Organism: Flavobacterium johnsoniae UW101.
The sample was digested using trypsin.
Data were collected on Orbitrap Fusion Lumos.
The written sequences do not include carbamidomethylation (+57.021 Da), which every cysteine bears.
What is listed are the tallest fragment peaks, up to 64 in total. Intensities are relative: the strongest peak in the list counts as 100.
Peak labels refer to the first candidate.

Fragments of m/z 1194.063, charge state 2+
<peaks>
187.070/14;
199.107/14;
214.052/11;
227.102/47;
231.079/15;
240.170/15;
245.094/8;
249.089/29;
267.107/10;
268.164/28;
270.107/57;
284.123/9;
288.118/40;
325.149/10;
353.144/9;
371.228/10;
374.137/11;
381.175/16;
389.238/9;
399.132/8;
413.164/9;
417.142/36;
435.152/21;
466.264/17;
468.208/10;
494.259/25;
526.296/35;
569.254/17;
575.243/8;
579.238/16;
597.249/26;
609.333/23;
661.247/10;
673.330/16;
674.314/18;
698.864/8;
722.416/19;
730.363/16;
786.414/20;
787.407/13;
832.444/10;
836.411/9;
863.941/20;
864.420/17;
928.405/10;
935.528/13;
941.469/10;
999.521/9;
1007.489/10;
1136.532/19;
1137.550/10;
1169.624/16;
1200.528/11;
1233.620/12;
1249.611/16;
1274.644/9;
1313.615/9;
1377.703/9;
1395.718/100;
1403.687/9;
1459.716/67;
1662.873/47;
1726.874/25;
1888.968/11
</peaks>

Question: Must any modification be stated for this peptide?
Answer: Yes: oxidation on M4 and oxidation on M17.

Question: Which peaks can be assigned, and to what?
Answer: b2+ (187.070); internal-PGL (268.164); b3-H2O+ (270.107); internal-EPG (284.123); b3+ (288.118); y3-H2O+ (371.228); internal-M(ox)PE (374.137); internal-PEPG (381.175); y3+ (389.238); b4-H2O+ (417.142); b4+ (435.152); b5-CH4SO+ (468.208); internal-PEPGL (494.259); y4+ (526.296); internal-PESFN (575.243); b6-CH4SO+ (597.249); y5-CH4SO+ (609.333); b6+ (661.247); y5+ (673.330); internal-PESFNV (674.314); y6-CH4SO+ (722.416); y12++ (730.363); y6+ (786.414); y15++ (863.941); b9+ (928.405); y8-CH4SO+ (935.528); y8+ (999.521); y10-CH4SO+ (1169.624); y10+ (1233.620); y12-CH4SO+ (1395.718); y12+ (1459.716); y15-CH4SO+ (1662.873); y15+ (1726.874); y17-CH4SO+ (1888.968)

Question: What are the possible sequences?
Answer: GETM(ox)PEPGLPESFNVLM(ox)HELK
Match confidence: high